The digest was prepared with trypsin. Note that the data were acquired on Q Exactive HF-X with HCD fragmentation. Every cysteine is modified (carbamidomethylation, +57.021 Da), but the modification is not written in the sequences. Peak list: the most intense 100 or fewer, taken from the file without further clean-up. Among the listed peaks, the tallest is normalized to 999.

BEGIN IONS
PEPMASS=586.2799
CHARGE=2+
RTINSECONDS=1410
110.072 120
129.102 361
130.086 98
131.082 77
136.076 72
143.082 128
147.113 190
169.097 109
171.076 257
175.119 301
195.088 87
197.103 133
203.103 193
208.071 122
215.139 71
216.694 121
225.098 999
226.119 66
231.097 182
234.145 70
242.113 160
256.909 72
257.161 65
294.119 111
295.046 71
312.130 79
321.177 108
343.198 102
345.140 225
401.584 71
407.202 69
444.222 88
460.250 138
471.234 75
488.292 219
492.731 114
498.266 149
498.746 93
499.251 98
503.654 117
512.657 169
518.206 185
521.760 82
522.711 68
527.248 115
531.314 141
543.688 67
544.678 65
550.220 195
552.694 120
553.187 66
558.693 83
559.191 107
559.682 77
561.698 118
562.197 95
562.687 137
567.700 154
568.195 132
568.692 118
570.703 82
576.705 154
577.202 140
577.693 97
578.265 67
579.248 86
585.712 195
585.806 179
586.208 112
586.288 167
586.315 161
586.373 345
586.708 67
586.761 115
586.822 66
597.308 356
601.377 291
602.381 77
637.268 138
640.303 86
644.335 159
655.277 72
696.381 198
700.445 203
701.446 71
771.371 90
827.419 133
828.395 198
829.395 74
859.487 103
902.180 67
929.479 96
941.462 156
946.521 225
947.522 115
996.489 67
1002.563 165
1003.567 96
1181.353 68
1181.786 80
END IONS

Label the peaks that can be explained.
175.119 y1 +R; 460.250 y4 +AVD; 597.308 y5 +H; 696.381 y6 +V; 827.419 y7 +M; 941.462 y8 +N; 471.234 y8^2; 231.097 b2 +TE; 345.140 b3 +N; 527.248 y9-17^2; 203.103 a2; 110.072 immonium H

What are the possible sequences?
- TENMVHAVDR - 99%

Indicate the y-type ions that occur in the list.
y1, y4, y5, y6, y7 and y8.

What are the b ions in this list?
b2 and b3.

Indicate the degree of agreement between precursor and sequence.
The error is +0.1 ppm relative to the theoretical m/z of 586.2799.